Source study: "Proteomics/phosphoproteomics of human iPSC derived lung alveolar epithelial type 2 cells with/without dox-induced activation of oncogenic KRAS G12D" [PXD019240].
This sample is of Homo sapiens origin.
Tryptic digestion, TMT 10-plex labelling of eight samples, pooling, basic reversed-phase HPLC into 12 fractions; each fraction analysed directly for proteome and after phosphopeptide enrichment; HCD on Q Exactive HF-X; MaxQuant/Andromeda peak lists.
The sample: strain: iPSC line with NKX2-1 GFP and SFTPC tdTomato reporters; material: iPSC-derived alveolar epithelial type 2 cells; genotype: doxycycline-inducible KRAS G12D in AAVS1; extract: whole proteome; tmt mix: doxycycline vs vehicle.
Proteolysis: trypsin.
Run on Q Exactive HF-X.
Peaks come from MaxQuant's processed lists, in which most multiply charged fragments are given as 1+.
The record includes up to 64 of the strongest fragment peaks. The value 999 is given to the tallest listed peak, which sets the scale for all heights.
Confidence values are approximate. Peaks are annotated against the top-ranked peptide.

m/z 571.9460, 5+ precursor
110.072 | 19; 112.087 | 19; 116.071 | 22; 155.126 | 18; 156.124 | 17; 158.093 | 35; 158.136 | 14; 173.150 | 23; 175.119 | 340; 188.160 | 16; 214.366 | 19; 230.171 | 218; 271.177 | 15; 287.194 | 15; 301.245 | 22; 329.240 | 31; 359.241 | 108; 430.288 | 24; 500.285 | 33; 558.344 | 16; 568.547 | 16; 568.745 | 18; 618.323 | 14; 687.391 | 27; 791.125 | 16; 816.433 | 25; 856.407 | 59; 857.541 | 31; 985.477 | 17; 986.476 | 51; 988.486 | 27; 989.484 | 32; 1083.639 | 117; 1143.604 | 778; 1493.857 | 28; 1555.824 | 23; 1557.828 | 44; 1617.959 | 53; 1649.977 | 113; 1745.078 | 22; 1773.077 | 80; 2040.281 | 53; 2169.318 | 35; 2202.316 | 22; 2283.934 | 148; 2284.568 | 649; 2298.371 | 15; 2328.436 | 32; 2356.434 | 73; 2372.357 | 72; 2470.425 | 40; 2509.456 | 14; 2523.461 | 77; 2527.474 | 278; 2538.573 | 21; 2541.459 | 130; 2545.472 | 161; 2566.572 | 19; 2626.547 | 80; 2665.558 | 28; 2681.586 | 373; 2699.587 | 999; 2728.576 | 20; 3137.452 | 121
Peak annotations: y_1 at 175.119; y_4 at 500.285; y_5 at 857.541; y_7 at 1083.639; y_11 at 2040.281; y_12 at 2169.318; y_13 at 2298.371; y_15 at 2527.474; b_1 at 329.240; b_2 at 430.288; b_3 at 558.344; b_4 at 687.391; b_5 at 816.433; b_9 at 1773.077; b_12 at 2356.434; b_14 at 2566.572; b_15 at 2681.586; y_1-NH3 at 158.093; y_15-H2O at 2509.456; a_1 at 301.245; a_9 at 1745.078; a_12 at 2328.436; a_14 at 2538.573; precursor-NH3^5 at 568.547; R-NH3 immonium at 112.087; intact tag at 230.171; precursor-NH3^5+i at 568.745
Plausible peptides:
#1 [TMT6plex]-VTQEEIK[TMT6plex]K[TMT6plex]EPEK[TMT6plex]PIDR: firm, 99%
Mods: a TMT 6/10/11-plex tag on the N-terminus, a TMT 6/10/11-plex tag on K7, a TMT 6/10/11-plex tag on K8 and a TMT 6/10/11-plex tag on K12
Matched intensity: 33%
Bond coverage: 10 of 15
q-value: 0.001
Source protein: Histone deacetylase complex subunit SAP18 (SAP18, O00422)
Protein positions: 7-22
Organism: Homo sapiens
Measured neutral mass: 2854.694 Da
Residues the ladder does not order: I6-E9, P10-E11, P13-I14